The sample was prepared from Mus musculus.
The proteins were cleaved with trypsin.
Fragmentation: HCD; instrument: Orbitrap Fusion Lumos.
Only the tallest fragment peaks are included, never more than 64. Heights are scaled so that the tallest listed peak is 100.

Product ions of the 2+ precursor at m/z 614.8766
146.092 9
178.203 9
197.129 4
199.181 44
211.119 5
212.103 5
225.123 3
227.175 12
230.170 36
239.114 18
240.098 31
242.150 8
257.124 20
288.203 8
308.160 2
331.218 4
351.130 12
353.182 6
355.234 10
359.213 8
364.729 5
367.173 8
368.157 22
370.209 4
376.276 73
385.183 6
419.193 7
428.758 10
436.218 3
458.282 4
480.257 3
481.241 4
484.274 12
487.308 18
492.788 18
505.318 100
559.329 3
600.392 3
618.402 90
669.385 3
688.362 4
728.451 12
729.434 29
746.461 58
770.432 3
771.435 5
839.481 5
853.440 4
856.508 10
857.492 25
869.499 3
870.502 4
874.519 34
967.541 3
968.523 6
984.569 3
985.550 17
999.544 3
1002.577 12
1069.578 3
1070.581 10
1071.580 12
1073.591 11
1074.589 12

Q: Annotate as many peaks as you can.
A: 376.276 [y1 +K[TMT6plex]] | 505.318 [y2 +E] | 618.402 [y3 +L] | 257.124 [b2 +QQ] | 385.183 [b3 +Q] | 487.308 [y2-18] | 600.392 [y3-18] | 239.114 [b2-18] | 240.098 [b2-17] | 367.173 [b3-18] | 368.157 [b3-17] | 480.257 [b4-18] | 481.241 [b4-17] | 199.181 [int IL-28] | 227.175 [int IL] | 242.150 [int QI] | 355.234 [int QIL] | 370.209 [int QQI] | 230.170 [cleaved tag]

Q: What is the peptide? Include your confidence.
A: QQQILLEK[TMT6plex]
Confidence: near certain

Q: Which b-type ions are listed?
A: b2 and b3.

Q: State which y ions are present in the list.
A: y1, y2 and y3.

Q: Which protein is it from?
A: Solute carrier family 4 (anion exchanger), member 1, adaptor protein (Slc4a1ap, E9PX68), residues 244 to 251.

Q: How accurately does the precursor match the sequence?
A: Taking 614.8768 as the calculated m/z, the error equals -0.3 ppm.